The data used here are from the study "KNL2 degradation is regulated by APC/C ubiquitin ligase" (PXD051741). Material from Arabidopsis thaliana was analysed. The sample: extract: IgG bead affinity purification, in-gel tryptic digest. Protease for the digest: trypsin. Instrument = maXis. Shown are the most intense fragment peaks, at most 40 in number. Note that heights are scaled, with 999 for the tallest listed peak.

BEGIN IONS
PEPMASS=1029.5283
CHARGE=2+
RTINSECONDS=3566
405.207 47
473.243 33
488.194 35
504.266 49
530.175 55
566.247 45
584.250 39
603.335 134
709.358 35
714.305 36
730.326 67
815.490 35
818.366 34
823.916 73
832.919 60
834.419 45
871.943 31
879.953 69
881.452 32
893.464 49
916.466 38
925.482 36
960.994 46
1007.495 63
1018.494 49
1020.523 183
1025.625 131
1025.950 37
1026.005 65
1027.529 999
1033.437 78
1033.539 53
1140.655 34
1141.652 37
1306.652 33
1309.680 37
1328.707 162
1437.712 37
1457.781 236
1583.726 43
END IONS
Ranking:
#1 QEETIESTDPILVVVEEK (0.90)
Molecular formula: C89H148N20O35
Theoretical neutral mass: 2057.0416 Da
Precursor mass error: +0.2 ppm
Intensity explained: 32%
Cleavages seen: 8 of 17
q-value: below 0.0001
Residues the ladder does not order: Q1-T4, S7-T8, P10-I11, L12-V13, V15-K18
Fragment matches: b4 488.194; y4 504.266; b5-NH3 584.250; y5 603.335; b6 730.326; y7 815.490; p-H2O(2+) 1020.523; y9 1025.625; b9 1033.437; y10 1140.655; y10 iso1 1141.652; b13-H2O 1437.712; y13 1457.781